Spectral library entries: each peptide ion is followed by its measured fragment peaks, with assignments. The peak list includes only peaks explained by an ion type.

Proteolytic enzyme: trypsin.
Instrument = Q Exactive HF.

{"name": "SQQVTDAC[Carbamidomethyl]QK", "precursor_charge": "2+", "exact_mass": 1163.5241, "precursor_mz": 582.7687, "mz": [84.045, 84.081, 101.071, 129.102, 130.087, 147.112, 216.098, 327.127, 344.157, 435.201, 466.218, 506.235, 621.265, 722.316, 821.373, 932.414, 949.442], "rel": [14, 50, 40, 47, 18, 10, 100, 12, 34, 21, 14, 37, 36, 81, 47, 27, 12], "ion": ["imm(Q-NH3)", "imm(K-NH3)", "imm(Q)", "y1-H2O", "y1-NH3", "y1", "b2", "b3-NH3", "b3", "y3", "y8-H2O^2", "y4", "y5", "y6", "y7", "y8-NH3", "y8"]}
Reliability: 99%

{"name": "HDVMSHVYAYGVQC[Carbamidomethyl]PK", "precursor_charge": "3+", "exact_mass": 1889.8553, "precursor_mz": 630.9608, "mz": [130.087, 136.076, 147.113, 244.166, 253.093, 345.145, 352.160, 354.150, 403.685, 404.194, 485.217, 520.739, 552.224, 570.233, 679.295, 688.342, 707.293, 851.411, 922.446, 1085.506], "rel": [10, 37, 18, 18, 22, 15, 10, 100, 31, 26, 14, 13, 17, 22, 15, 20, 17, 24, 23, 33], "ion": ["y1-NH3", "imm(Y)", "y1", "y2", "b2", "b6-H2O^2", "b3", "b6^2", "b7^2", "y3", "b8^2", "b9^2", "b5-H2O", "b5", "a6", "y6", "b6", "y7", "y8", "y9"]}
Reliability: 99%

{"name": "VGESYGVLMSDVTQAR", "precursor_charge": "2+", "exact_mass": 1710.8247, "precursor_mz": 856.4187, "mz": [129.102, 136.076, 157.097, 175.118, 187.071, 201.123, 246.156, 251.100, 256.092, 274.102, 286.138, 308.124, 355.161, 373.171, 407.191, 475.260, 574.330, 689.353, 776.387, 907.428, 1020.511, 1119.570, 1176.603, 1339.658, 1426.699], "rel": [18, 24, 12, 17, 9, 10, 5, 6, 8, 14, 14, 10, 8, 8, 9, 10, 19, 11, 50, 62, 100, 22, 76, 22, 13], "ion": ["a2", "imm(Y)", "b2", "y1", "internal GE", "internal VT", "y2", "internal SY", "internal GES-H2O", "internal GES", "b3", "internal SYG", "b4-H2O", "b4", "internal SYGV", "y4", "y5", "y6", "y7", "y8", "y9", "y10", "y11", "y12", "y13"]}
Reliability: 99%

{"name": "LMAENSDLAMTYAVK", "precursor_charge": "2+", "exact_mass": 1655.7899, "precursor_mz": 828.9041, "mz": [129.102, 130.086, 136.075, 147.112, 173.091, 185.128, 201.087, 203.084, 217.136, 245.131, 246.181, 315.129, 316.168, 317.218, 480.280, 581.330, 712.365, 783.403, 1011.517, 1098.544, 1212.590, 1341.621, 1412.661], "rel": [31, 13, 26, 34, 14, 15, 34, 12, 100, 69, 19, 11, 15, 15, 24, 22, 30, 38, 24, 31, 35, 20, 28], "ion": ["y1-H2O", "y1-NH3", "imm(Y)", "y1", "internal AE-CO", "internal LA", "internal AE", "internal MA", "a2", "b2", "y2", "internal AEN", "b3", "y3", "y4", "y5", "y6", "y7", "y9", "y10", "y11", "y12", "y13"]}
Reliability: 99%

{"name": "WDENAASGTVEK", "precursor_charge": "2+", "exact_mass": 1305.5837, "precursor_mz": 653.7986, "mz": [129.102, 130.086, 147.113, 159.091, 258.146, 276.155, 302.114, 375.224, 431.156, 528.170, 533.295, 620.323, 691.361, 762.398, 876.445, 1005.482, 1120.506], "rel": [27, 15, 31, 100, 14, 18, 26, 14, 12, 16, 16, 44, 49, 27, 24, 28, 28], "ion": ["y1-H2O", "y1-NH3", "y1", "imm(W)", "y2-H2O", "y2", "b2", "y3", "b3", "b4-NH3", "y5", "y6", "y7", "y8", "y9", "y10", "y11"]}
Reliability: 99%